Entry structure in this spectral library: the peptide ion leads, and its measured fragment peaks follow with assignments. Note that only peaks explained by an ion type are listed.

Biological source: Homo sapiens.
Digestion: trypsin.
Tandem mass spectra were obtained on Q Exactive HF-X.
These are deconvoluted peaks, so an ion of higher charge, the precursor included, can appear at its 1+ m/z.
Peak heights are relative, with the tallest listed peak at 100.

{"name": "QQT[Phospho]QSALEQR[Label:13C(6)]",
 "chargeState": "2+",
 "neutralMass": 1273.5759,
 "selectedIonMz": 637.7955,
 "mz": [239.114,240.098,257.124,309.198,340.162,421.213,438.240,551.325,622.362,709.394,819.441,820.429,837.452,920.489],
 "RelativeIntensity": [13,29,11,53,22,6,40,41,53,100,9,20,39,94],
 "ann": ["b2-H2O","b2-NH3","b2","y2","b3-H3PO4","y3-NH3","y3","y4","y5","y6","y7-H2O","y7-NH3","y7","y8-H3PO4"]}
Probability correct: 99%

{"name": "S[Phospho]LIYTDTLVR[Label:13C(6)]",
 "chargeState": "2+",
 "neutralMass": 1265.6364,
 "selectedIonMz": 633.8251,
 "mz": [253.094,280.209,281.090,296.196,366.180,394.174,428.237,459.257,494.339,609.367,710.413,855.472,873.476,986.557],
 "RelativeIntensity": [6,2,6,38,3,10,1,2,15,7,25,4,100,15],
 "ann": ["a2","y2","b2","b3-H3PO4","a3","b3","y7-H2O 2+","b4-H3PO4","y4","y5","y6","y7-H2O","y7","y8"]}
Probability correct: 99%

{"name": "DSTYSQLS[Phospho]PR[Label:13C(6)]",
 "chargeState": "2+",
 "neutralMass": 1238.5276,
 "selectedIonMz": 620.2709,
 "mz": [203.066,237.123,251.103,265.119,278.192,286.104,304.113,347.214,445.190,449.168,460.298,510.235,558.273,588.356,668.327,669.313,675.389,755.353,773.366,838.453,936.431,939.501,1037.483],
 "RelativeIntensity": [7,21,4,5,59,43,5,12,11,3,31,4,5,13,6,7,100,4,40,55,14,15,4],
 "ann": ["b2","int(TY-CO)","int(YS)","int(TY)","y2","b3-H2O","b3","y3-H3PO4","y3","b4-H2O","y4-H3PO4","y8-H2O 2+","y4","y5-H3PO4","y5-H2O","y5-NH3","y6-H3PO4","y6-H2O","y6","y7-H3PO4","y7","y8-H3PO4","y8"]}
Probability correct: 99%